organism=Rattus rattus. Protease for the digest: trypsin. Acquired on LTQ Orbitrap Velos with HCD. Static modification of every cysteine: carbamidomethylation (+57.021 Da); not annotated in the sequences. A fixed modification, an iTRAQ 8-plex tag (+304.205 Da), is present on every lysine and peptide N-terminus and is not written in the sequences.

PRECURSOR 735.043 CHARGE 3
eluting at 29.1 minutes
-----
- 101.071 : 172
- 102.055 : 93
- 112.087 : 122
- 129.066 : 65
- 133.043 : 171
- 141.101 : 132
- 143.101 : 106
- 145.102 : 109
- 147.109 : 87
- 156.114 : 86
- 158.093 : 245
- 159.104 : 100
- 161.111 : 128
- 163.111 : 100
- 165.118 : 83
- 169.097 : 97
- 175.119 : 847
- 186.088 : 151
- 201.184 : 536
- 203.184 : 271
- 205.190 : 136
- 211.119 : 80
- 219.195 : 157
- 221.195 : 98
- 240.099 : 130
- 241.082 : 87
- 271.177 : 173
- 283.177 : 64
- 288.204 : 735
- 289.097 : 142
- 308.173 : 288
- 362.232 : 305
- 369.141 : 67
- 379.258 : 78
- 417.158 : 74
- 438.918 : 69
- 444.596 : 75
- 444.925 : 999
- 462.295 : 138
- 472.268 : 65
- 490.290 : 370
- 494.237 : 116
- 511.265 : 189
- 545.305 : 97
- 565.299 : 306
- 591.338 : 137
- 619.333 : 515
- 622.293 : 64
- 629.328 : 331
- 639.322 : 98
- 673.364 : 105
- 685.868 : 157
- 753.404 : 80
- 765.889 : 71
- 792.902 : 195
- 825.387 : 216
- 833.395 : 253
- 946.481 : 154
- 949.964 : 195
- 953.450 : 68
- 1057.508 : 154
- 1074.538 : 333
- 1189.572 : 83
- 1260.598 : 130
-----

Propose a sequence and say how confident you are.
GQEPARADQLCQQELR - confident, 99%

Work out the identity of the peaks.
| m/z | ion |
|---|---|
| 175.12 | y1 |
| 288.20 | y2 |
| 619.33 | b3 |
| 490.29 | b2 |
| 1074.54 | y8 |
| 629.33 | b9^2 |
| 565.30 | b8^2 |
| 362.23 | b1 |
| 833.40 | y6 |
| 158.09 | y1-NH3 |
| 949.96 | b14-NH3^2 |
| 792.90 | y13^2 |
| 511.27 | PARAD internal |
| 271.18 | y2-NH3 |
| 101.07 | Q immonium |
| 133.04 | C(cam) immonium |
| 685.87 | b10^2 |
| 946.48 | y7 |
| 1057.51 | y8-NH3 |
| 289.10 | CQ internal |
| 462.30 | a2 |
| 591.34 | a3 |
| 141.10 | PA-CO internal |
| 1260.60 | y10 |
| 112.09 | R-NH3 immonium |
| 673.36 | y5 |
| 639.32 | PARADQ internal |
| 545.31 | y4 |
| 169.10 | PA internal |
| 102.06 | E immonium |
| 1189.57 | y9 |
| 417.16 | CQQ internal |
| 765.89 | b11^2 |
| 472.27 | b6^2 |
| 622.29 | y10-NH3^2 |

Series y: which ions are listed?
y1, y2, y4, y5, y6, y7, y8, y9, y10 and y13.

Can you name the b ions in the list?
b1, b2, b3, b6, b8, b9, b10 and b11.

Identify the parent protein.
Peripherin (Prph, P21807, Rattus norvegicus), residues 131 to 146; number of other genes with the same peptide: 1.